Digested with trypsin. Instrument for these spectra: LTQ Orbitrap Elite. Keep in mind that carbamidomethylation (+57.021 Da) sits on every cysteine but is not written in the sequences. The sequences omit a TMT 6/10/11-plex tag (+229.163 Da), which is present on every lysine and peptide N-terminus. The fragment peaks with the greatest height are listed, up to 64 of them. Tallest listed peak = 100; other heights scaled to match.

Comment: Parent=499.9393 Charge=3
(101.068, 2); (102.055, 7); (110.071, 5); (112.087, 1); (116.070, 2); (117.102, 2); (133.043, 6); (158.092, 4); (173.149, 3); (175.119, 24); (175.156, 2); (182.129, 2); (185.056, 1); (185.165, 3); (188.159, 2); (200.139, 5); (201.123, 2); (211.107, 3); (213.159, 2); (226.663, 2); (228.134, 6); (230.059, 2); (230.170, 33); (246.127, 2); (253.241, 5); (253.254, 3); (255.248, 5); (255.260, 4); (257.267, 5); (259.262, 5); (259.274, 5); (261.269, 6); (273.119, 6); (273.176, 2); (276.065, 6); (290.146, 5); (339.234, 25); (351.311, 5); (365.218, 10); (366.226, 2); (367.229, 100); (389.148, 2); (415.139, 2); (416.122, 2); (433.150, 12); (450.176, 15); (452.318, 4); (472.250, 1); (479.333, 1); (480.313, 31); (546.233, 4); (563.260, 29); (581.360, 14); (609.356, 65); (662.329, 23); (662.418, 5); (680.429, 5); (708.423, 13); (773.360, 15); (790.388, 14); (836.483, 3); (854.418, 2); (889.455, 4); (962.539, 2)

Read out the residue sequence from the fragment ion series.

For the precursor at m/z 499.9393 in charge state 3+, the neutral mass is 1496.796 Da.

y ions: C-terminus first, starting mass water plus a proton (19.018):
y1 175.119: +156.101 = R
y2 290.146: +115.027 = D
y3 450.176: +160.030 = C(+57.02)
y4 563.260: +113.084 = L/I
y5 662.329: +99.069 = V
y6 790.388: +128.059 = Q
y7 889.455: +99.067 = V
Remainder from the last y ion to MH+: 608.35 = a gap of unknown composition

The b ions, taken from the N-terminus, build up from a proton (1.007):
b1 367.229: +366.222 = H with the terminal +229.16
b2 480.313: +113.084 = L/I
b3 609.356: +129.043 = E
b4 708.423: +99.067 = V
b5 836.483: +128.060 = Q

The matched peptide reads HIEVQVLCDR and has a calculated mass of 1496.797 Da. Note that the steps do not separate L from I.

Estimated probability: 99%
Annotation: 367.229 [b(1)+], 609.356 [b(3)+], 230.170 [cleaved tag], 480.313 [b(2)+], 563.260 [y(4)+], 339.234 [a(1)+], 175.119 [y(1)+], 662.329 [y(5)+], 773.360 [y(6)-NH3+], 450.176 [y(3)+], 790.388 [y(6)+], 581.360 [a(3)+], 708.423 [b(4)+], 433.150 [y(3)-NH3+], 102.055 [immonium E], 133.043 [immonium C(cam)], 228.134 [int(VQ)], 276.065 [int(CD)], 273.119 [y(2)-NH3+], 680.429 [a(4)+], 290.146 [y(2)+], 200.139 [int(VQ-CO)], 110.071 [immonium H], 889.455 [y(7)+], 452.318 [a(2)+], 546.233 [y(4)-NH3+], 158.092 [y(1)-NH3+], 836.483 [b(5)+], 185.165 [int(VL-CO)], 389.148 [int(LCD)], 213.159 [int(VL)], 112.087 [immonium R-NH3]